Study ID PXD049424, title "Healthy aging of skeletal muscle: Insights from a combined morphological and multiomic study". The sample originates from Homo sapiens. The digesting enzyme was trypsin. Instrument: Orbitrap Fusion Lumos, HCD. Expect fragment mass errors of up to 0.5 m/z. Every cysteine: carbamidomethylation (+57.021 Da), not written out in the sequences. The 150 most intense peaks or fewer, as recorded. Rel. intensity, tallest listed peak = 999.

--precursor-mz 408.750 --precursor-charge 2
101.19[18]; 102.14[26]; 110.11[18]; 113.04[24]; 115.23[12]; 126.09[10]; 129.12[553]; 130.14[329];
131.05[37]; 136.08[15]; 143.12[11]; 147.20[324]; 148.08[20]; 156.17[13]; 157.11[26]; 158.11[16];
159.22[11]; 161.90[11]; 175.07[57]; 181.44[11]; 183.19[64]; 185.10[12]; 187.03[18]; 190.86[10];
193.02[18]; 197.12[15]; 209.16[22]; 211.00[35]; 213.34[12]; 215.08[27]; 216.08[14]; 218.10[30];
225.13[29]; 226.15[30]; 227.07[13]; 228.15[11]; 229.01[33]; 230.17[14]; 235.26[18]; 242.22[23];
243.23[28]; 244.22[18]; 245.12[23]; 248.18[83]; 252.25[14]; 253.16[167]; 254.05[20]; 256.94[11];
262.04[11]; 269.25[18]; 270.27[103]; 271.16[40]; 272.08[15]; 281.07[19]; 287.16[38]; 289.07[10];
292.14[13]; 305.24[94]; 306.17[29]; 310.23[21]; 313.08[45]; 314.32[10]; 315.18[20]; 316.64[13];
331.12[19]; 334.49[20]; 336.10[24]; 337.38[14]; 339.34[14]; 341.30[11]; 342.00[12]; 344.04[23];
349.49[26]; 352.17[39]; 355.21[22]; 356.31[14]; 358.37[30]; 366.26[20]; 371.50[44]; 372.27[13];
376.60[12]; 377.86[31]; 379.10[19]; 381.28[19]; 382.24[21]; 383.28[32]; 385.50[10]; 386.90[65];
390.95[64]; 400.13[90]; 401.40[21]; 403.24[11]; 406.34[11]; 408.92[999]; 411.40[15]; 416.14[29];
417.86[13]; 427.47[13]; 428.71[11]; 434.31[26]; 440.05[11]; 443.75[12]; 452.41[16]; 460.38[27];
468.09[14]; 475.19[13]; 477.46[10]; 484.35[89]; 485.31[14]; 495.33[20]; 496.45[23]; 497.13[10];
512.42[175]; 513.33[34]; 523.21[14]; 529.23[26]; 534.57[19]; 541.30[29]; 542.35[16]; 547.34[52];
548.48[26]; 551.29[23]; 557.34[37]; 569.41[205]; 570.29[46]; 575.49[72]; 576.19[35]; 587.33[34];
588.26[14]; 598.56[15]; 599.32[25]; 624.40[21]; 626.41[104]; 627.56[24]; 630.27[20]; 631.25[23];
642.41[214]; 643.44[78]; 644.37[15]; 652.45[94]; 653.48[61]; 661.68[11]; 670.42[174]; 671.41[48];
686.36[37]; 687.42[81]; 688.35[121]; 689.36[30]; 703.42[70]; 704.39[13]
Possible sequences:
1) IRIEGTK, 99%
PTMs: none; Formula: C35H65N11O11; Intensity explained: 35%; Bonds covered: 6 of 6; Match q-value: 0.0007; Measured neutral mass: 815.485 Da; Order taken from the database: none
Peaks accounted for:
* 147.20 = y1
* 248.18 = y2
* 305.24 = y3
* 434.31 = y4
* 547.34 = y5
* 703.42 = y6
* 270.27 = b2
* 512.42 = b4
* 569.41 = b5
* 670.42 = b6
* 129.12 = y1-H2O
* 252.25 = b2-H2O
* 253.16 = b2-NH3
* 366.26 = b3-NH3
* 495.33 = b4-NH3
* 652.45 = b6-H2O
* 242.22 = a2
* 484.35 = a4
* 400.13 = p-H2O^2+
* 513.33 = b4 M+1
* 570.29 = b5 M+1
* 671.41 = b6 M+1
* 704.39 = y6 M+1